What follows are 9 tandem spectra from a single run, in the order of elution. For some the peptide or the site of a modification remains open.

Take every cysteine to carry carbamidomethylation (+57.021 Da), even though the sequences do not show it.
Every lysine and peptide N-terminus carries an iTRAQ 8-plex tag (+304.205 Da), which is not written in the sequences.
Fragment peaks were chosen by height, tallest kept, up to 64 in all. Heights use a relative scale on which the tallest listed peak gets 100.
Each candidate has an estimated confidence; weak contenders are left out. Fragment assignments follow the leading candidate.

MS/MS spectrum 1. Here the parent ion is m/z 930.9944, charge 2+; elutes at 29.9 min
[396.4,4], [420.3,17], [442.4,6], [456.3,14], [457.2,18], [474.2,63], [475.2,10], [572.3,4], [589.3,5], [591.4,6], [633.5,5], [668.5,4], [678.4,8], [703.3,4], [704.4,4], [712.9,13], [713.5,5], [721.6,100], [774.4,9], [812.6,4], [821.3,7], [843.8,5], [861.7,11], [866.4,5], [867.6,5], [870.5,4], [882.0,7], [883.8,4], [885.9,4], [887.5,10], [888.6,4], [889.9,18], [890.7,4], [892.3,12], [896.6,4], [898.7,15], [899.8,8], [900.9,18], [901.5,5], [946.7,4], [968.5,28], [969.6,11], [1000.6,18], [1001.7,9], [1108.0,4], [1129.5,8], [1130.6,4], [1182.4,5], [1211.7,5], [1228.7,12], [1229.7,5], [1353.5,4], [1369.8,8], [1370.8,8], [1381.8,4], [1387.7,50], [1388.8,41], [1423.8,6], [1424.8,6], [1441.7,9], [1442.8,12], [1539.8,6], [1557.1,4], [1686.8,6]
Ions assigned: 474.2 [y4]; 589.3 [y5]; 703.3 [y6]; 774.4 [y7]; 887.5 [y8]; 1000.6 [y9]; 1129.5 [y10]; 1228.7 [y11]; 1441.7 [y13]; 721.6 [y13(2+)]; 420.3 [b1]; 633.5 [b3]; 861.7 [b5]; 1387.7 [b10]; 1686.8 [b13]; 456.3 [y4-18]; 457.2 [y4-17]; 572.3 [y5-17]; 870.5 [y8-17]; 1211.7 [y11-17]; 1423.8 [y13-18]; 1369.8 [b10-18]; 1370.8 [b10-17]; 946.7 [a6]; 475.2 [y4 isotope]; 888.6 [y8 isotope]; 1001.7 [y9 isotope]; 1130.6 [y10 isotope]; 1229.7 [y11 isotope]; 1388.8 [b10 isotope]
Likeliest peptide: N(deam)GRVEIIANDQGNR
How sure: firm, 99%
Protein match: Endoplasmic reticulum chaperone BiP (Hspa5, P06761)
Stretches of unproven order: G2-R3, Q11-N13

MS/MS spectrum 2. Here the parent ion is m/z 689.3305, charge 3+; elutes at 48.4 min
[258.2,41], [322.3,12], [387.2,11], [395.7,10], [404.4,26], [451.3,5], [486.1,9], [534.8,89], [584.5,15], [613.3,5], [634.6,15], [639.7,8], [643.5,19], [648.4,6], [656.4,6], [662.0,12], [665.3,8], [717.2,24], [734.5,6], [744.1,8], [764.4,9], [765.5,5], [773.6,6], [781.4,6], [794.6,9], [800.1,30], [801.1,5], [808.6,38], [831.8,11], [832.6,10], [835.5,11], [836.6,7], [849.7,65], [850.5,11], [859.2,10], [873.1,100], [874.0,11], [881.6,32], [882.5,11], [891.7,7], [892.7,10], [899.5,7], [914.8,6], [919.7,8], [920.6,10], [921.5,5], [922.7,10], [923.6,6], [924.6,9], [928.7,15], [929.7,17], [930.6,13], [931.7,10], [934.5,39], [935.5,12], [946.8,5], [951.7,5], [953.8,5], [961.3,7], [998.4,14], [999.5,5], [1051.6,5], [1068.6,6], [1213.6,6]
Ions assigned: 322.3 [y2]; 451.3 [y3]; 899.5 [y6]; 998.4 [y7]; 717.2 [y10(2+)]; 831.8 [y12(2+)]; 404.4 [b1]; 634.6 [b3]; 953.8 [b5]; 1068.6 [b6]; 534.8 [b6(2+)]; 584.5 [b7(2+)]; 744.1 [b9(2+)]; 808.6 [b10(2+)]; 873.1 [b11(2+)]; 946.8 [b12(2+)]; 773.6 [b4-17]; 1051.6 [b6-17]; 999.5 [y7 isotope]
Likeliest peptide: VTERYDVTW(diox)EEM(ox)R
How sure: good, 85%
Protein match: ER membrane protein complex subunit 2 (Emc2, B0BNG0)
Stretches of unproven order: T2-E3, R4-Y5, T8-W9

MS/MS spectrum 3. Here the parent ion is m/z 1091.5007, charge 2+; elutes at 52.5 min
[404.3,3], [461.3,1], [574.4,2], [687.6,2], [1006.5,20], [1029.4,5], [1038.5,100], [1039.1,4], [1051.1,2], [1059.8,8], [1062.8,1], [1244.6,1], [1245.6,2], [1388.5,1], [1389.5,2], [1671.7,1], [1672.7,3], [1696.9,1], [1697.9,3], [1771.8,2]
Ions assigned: 404.3 [b1]; 461.3 [b2]; 574.4 [b3]; 687.6 [b4]; 1672.7 [b13]
Likeliest peptide: VGLIGSCTNSSYEDM(diox)GR
How sure: speculative, 35%

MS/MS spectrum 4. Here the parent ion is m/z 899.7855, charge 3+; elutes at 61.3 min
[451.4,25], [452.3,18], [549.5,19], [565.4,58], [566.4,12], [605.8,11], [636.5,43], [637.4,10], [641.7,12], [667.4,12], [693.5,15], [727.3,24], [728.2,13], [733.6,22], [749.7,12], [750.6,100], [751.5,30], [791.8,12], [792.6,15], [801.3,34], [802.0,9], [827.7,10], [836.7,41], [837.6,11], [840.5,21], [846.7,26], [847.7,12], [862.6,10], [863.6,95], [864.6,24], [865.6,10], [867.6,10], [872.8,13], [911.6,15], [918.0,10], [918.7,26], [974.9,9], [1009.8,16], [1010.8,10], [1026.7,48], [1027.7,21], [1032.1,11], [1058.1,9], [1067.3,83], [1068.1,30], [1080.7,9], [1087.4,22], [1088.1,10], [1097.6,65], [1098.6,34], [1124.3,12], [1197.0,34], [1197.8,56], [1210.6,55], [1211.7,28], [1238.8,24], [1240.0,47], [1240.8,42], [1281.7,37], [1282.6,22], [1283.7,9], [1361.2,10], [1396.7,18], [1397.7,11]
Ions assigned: 451.4 [y1]; 565.4 [y2]; 636.5 [y3]; 750.6 [y4]; 863.6 [y5]; 1026.7 [y6]; 840.5 [b4]; 911.6 [b5]; 1210.6 [b8]; 1281.7 [b9]; 641.7 [b9(2+)]; 1396.7 [b10]; 836.7 [b13(2+)]; 918.0 [b14(2+)]; 974.9 [b15(2+)]; 1067.3 [b17(2+)]; 1124.3 [b18(2+)]; 1058.1 [b17-18(2+)]; 801.3 [y12(2+) or b12(2+)]; 1080.7 [y7-17 or b7-17]; 1097.6 [b7 or y7]; 566.4 [y2 isotope]; 637.4 [y3 isotope]; 751.5 [y4 isotope]; 864.6 [y5 isotope]; 1027.7 [y6 isotope]; 1211.7 [b8 isotope]; 1282.6 [b9 isotope]; 1397.7 [b10 isotope]
Likeliest peptide: MIQM(diox)AGEIADGM(ox)AYLNANK
How sure: tentative, 55%
Alternatives: M(diox)IQMAGEIADGM(ox)AYLNANK (speculative, 35%)
The doubt is over which residue is modified.
Protein match: Insulin-like growth factor 1 receptor (Igf1r, P24062)

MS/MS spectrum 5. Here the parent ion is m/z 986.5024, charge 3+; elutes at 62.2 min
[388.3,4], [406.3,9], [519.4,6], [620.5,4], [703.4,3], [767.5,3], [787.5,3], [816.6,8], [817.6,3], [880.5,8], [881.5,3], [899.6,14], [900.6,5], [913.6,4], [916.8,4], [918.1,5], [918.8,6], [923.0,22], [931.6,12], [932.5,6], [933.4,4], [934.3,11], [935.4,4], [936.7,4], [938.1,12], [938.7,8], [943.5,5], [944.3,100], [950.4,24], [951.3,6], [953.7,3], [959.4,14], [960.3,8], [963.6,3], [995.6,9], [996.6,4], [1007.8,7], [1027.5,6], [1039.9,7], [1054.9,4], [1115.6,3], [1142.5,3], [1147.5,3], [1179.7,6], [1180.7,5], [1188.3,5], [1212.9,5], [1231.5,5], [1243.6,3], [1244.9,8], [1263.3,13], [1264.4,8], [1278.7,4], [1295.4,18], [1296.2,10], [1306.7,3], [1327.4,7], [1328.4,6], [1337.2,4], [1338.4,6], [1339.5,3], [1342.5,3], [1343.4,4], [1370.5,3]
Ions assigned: 1027.5 [y8]; 1142.5 [y9]; 1243.6 [y10]; 938.7 [y13(2+)]; 880.5 [b5]; 995.6 [b6]; 899.6 [b11-18(2+)]; 406.3 [y3 or b1]; 881.5 [b5 isotope]; 996.6 [b6 isotope]
Likeliest peptide: TIM(ox)VDDSKTVTDM(diox)LMTICAR
How sure: speculative, 20%
Alternatives: TIM(ox)VDDSKTVTDMLM(diox)TICAR (speculative, 15%)
The doubt is over which residue is modified.

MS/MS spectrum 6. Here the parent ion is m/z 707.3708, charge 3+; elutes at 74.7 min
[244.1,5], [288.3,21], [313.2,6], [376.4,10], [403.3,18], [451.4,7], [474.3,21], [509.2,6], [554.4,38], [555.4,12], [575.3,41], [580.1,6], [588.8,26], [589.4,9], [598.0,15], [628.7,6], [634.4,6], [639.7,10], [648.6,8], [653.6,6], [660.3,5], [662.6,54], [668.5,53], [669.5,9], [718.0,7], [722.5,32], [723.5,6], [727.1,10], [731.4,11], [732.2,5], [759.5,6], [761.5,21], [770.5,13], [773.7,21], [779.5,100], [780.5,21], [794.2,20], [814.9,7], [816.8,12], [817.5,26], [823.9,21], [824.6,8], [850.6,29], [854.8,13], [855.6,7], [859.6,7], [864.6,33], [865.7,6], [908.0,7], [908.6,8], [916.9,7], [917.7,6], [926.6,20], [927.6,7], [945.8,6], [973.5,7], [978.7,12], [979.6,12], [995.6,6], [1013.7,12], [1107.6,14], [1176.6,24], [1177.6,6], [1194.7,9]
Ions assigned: no ion series assigned
Likeliest peptide: unidentified

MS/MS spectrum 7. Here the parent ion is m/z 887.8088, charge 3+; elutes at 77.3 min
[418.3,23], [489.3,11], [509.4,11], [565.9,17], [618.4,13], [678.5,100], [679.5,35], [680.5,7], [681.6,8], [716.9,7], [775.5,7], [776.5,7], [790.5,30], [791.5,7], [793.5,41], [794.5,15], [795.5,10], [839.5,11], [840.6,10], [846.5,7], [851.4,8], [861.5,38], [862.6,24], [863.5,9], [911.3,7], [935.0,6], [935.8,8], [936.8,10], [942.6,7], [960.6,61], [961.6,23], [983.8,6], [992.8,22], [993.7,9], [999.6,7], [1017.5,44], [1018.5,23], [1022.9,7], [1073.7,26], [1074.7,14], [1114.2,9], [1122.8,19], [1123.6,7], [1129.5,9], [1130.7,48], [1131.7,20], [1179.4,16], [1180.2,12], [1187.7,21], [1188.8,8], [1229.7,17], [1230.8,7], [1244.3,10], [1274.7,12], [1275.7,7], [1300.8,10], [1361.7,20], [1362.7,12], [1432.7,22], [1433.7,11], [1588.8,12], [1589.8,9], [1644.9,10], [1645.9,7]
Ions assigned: 678.5 [y6]; 793.5 [y7]; 1017.5 [y9]; 509.4 [y9(2+)]; 1187.7 [y11]; 1274.7 [y12]; 1361.7 [y13]; 681.6 [y13(2+)]; 1432.7 [y14]; 716.9 [y14(2+)]; 1588.8 [y16]; 851.4 [y17(2+)]; 936.8 [y19(2+)]; 1022.9 [y21(2+)]; 1122.8 [y23(2+)]; 418.3 [b1]; 489.3 [b2]; 618.4 [b3]; 790.5 [b5]; 861.5 [b6]; 960.6 [b7]; 1073.7 [b8]; 1229.7 [b10]; 1300.8 [b11]; 1644.9 [b15]; 935.0 [b17(2+)]; 992.8 [b18(2+)]; 1244.3 [b23(2+)]; 775.5 [y7-18]; 999.6 [y9-18]; 942.6 [b7-18]; 565.9 [y10(2+) or b9(2+)]; 1130.7 [y10 or b9]; 679.5 [y6 isotope]; 791.5 [b5 isotope]; 794.5 [y7 isotope]; 862.6 [b6 isotope]; 961.6 [b7 isotope]; 1018.5 [y9 isotope]; 1074.7 [b8 isotope]; 1188.8 [y11 isotope]; 1230.8 [b10 isotope]; 1275.7 [y12 isotope]; 1362.7 [y13 isotope]; 1433.7 [y14 isotope]; 1589.8 [y16 isotope]; 1645.9 [b15 isotope]
Likeliest peptide: IAEGDAVIGVASSGLHSN(deam)GFSLVR
How sure: good, 95%
Protein match: Trifunctional purine biosynthetic protein adenosine-3 (Gart, A6JLG8)
Stretches of unproven order: G4-D5, G9-V10, G14-L15, H16-S17, G19-V23

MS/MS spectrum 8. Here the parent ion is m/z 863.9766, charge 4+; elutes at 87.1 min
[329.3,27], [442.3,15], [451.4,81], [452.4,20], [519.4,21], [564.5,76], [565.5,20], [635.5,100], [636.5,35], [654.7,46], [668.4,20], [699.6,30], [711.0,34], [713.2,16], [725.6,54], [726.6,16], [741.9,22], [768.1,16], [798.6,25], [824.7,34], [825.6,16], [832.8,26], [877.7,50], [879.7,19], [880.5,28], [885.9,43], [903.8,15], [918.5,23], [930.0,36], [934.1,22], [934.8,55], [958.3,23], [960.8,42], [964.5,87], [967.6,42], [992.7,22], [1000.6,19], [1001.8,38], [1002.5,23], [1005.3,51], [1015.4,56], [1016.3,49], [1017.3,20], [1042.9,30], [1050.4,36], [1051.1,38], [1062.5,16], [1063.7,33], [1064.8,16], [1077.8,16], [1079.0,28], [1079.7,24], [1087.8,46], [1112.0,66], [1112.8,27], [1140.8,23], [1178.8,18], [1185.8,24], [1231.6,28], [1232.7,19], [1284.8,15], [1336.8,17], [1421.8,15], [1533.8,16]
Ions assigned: 451.4 [y1]; 564.5 [y2]; 635.5 [y3]; 798.6 [y4]; 885.9 [y5]; 1000.6 [y6]; 1087.8 [y7]; 832.8 [y10(2+)]; 903.8 [y12(2+)]; 960.8 [y13(2+)]; 519.4 [b2]; 879.7 [b5]; 992.7 [b6]; 1063.7 [b7]; 1178.8 [b8]; 1533.8 [b11]; 824.7 [b12(2+)]; 1112.0 [b15(2+)]; 1284.8 [b19(2+)]; 1231.6 [y9 or y18(2+)]; 452.4 [y1 isotope]; 565.5 [y2 isotope]; 636.5 [y3 isotope]; 1064.8 [b7 isotope]
Likeliest peptide: TIAECLADELINAAKGSSN(deam)SYAIK
How sure: fair, 80%

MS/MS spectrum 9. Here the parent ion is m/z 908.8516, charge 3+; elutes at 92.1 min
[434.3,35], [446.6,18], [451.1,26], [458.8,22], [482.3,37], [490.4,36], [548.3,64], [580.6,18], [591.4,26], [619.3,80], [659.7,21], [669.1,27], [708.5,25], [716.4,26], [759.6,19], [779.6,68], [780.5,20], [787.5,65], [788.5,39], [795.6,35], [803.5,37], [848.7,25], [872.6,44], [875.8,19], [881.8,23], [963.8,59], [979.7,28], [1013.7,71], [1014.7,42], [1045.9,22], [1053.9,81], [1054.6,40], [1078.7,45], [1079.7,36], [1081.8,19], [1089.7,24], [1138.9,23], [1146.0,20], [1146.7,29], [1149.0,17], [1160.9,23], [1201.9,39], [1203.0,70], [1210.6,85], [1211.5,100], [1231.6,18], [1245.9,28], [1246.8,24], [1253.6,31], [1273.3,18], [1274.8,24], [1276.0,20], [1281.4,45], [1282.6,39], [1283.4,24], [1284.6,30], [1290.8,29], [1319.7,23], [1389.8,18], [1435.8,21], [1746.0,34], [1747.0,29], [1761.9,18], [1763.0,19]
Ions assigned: no ion series assigned
Likeliest peptide: unknown

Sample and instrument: Organism(s): Rattus rattus. Sample conditions: material: INS-1E insulinoma cells; strain: INS-1E. The protease here was trypsin. Instrument used: LTQ Orbitrap Velos. Fragmentation used: CID. Fragments were measured at unit resolution, so match them within 0.5 m/z.